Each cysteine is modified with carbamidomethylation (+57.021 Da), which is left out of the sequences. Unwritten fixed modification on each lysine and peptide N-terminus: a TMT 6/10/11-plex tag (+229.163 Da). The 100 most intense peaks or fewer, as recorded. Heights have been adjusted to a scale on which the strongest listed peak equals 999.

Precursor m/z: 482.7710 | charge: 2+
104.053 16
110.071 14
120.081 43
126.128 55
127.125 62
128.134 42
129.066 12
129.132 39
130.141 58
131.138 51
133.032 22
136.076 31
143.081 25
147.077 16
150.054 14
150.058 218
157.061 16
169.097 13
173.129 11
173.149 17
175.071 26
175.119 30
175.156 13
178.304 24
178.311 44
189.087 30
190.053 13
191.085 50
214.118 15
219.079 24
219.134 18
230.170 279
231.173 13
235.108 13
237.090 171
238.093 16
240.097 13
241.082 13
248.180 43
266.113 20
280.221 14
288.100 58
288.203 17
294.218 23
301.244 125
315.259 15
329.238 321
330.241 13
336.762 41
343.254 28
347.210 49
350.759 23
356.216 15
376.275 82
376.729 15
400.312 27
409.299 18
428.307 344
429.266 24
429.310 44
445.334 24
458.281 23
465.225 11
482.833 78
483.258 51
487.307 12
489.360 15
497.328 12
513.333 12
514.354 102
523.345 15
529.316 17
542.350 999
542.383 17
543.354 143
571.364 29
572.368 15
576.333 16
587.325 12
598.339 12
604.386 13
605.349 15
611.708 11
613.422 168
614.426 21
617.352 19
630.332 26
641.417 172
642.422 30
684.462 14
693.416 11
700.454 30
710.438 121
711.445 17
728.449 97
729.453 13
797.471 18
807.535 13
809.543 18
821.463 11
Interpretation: VVNVSSM 98%
Mods: only the fixed ones
Molecular formula: C38[13C]4H74N9[15N]O13S
Monoisotopic mass: 963.5262 Da
Mass error: +1.3 ppm
Intensity explained: 73%
Interpreted peaks: 104.05 -> immonium M; 126.13 -> reporter; 127.13 -> reporter; 128.13 -> reporter; 129.13 -> reporter; 130.14 -> reporter; 131.14 -> reporter; 147.08 -> internal SS-CO; 150.06 -> y1; 157.06 -> internal SS-H2O; 175.07 -> internal SS; 214.12 -> internal VN; 219.08 -> y2-H2O; 230.17 -> tag ion; 231.17 -> tag ion isotope; 237.09 -> y2; 238.09 -> y2 isotope; 301.24 -> a1; 329.24 -> b1; 330.24 -> b1 isotope; 400.31 -> a2; 428.31 -> b2; 429.31 -> b2 isotope; 514.35 -> a3; 542.35 -> b3; 543.35 -> b3 isotope; 613.42 -> a4; 614.43 -> a4 isotope; 641.42 -> b4; 642.42 -> b4 isotope; 700.45 -> a5; 710.44 -> b5-H2O; 711.45 -> b5-H2O isotope; 728.45 -> b5; 729.45 -> b5 isotope; 797.47 -> b6-H2O

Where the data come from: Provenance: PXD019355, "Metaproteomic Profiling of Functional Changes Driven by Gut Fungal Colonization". Organism of origin: Mus musculus. The proteins had been digested by trypsin. Acquisition details: instrument Orbitrap Fusion Lumos, fragmentation HCD.